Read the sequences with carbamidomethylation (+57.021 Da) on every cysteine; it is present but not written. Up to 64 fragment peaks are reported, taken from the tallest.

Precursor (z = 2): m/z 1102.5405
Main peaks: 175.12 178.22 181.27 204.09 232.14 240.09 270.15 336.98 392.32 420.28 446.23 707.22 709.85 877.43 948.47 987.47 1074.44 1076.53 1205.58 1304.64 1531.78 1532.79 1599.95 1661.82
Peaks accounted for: 175.12 y1 | 232.14 y2 | 446.23 y4 | 877.43 y9 | 948.47 y10 | 1076.53 y11 | 1205.58 y12 | 1304.64 y13 | 1531.78 y15 | 270.15 b3-18 | 1532.79 y15 13C
Top hit: SSLQQENLVEQAGSSSLVN[Deamidated]GR
Reliability: 90%
PTMs: deamidation on N19
Error: -2.4 ppm
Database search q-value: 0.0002
Organism: Homo sapiens
Observed mass: 2203.066 Da

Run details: The sample derives from Homo sapiens. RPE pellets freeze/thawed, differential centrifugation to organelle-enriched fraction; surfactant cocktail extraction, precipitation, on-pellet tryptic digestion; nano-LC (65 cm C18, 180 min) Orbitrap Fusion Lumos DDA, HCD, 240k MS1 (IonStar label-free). The sample: material: retinal pigment epithelium, organelle-enriched fraction; clinical group: early AMD (Minnesota Grading System stage 2). The enzyme used for digestion was trypsin. Spectra from Orbitrap Fusion Lumos.